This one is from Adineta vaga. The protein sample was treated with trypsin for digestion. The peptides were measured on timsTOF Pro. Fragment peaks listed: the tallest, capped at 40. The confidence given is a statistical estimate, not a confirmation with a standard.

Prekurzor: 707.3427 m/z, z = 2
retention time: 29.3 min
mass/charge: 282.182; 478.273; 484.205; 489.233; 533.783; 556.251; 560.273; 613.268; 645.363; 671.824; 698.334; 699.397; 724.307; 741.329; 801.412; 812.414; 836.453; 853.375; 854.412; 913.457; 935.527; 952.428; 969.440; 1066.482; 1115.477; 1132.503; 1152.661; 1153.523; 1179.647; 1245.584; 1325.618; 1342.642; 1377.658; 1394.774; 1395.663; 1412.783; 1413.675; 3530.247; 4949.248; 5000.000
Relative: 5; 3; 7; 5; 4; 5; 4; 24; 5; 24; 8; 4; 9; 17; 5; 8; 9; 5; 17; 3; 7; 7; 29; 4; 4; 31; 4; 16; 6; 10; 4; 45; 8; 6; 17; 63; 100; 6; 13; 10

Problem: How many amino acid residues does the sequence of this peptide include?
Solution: 12 residues.

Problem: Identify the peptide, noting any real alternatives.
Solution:
  APLYDLQGHEDR (0.99)

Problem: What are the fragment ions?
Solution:
* 282.182 = b3
* 489.233 = internal PLYD
* 556.251 = y4
* 560.273 = b5
* 613.268 = y5
* 671.824 = y11^2
* 698.334 = parent-H2O^2
* 724.307 = y6-NH3
* 741.329 = y6
* 801.412 = b7
* 854.412 = y7
* 969.440 = y8
* 1115.477 = y9-NH3
* 1132.503 = y9
* 1245.584 = y10
* 1325.618 = y11-NH3
* 1342.642 = y11
* 1413.675 = parent
Probably co-isolated: QFRPAVHVMISK [z=2] - y4 478.273, b6 699.397, b7 836.453, b8 935.527, b10 1179.647